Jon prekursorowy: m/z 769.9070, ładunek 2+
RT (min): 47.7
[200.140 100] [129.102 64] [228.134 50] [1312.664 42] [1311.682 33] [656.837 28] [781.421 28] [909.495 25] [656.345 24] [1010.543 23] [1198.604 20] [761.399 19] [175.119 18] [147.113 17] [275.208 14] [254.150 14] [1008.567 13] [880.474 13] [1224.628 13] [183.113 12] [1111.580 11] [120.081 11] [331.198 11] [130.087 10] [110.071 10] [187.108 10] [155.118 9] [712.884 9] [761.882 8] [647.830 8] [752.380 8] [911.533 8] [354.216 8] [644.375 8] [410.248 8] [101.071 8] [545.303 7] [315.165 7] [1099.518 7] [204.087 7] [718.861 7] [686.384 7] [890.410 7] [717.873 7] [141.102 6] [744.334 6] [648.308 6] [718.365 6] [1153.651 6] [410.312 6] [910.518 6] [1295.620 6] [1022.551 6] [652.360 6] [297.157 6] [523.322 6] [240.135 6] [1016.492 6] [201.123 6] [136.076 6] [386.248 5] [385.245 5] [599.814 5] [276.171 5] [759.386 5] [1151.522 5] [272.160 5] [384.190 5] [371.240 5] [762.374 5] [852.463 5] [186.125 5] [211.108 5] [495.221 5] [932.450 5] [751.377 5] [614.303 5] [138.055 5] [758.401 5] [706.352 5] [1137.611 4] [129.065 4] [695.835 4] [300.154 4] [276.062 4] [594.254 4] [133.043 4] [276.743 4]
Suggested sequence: NLSSEKVEETFKK (prob. 99%)
PTMs: none
Chemical formula: C67H111N17O24
Calculated mass: 1537.7988 Da
Precursor error: +0.4 ppm
Share of listed intensity explained: 51%
Cleavages seen: 11 of 12
Order not fixed by the main ion series: T10-F11
Annotation: a2 200.140, y1-18 129.102, b2 228.134, y11 1311.682, y6 781.421, y11^2 656.345, precursor-17^2 761.399, y1 147.113, y2 275.208, y8 1008.567, y7 880.474, y10 1224.628, internal LS-18 183.113, Imm-F 120.081, y1-17 130.087, y12^2 712.884, y11-17^2 647.830, b3 315.165, b10-18 1099.518, y5 652.360, b3-18 297.157, y4 523.322, b9 1016.492, internal LS 201.123, internal FK 276.171, b4-18 384.190, b2-17 211.108, b7 758.401, y9 1137.611
Likely also present: NINSTTGAHVELQR/2 at m/z 770.40, with y1 175.119, y4 545.303, y5 644.375, y7 852.463, y10 1111.580, y12 1312.664

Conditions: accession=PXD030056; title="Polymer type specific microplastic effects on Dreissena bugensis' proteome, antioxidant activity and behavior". The sample material stems from Dreissena rostriformis bugensis. The sample: material: digestive gland. For digestion, trypsin was used. Instrument for these spectra: Q Exactive HF-X.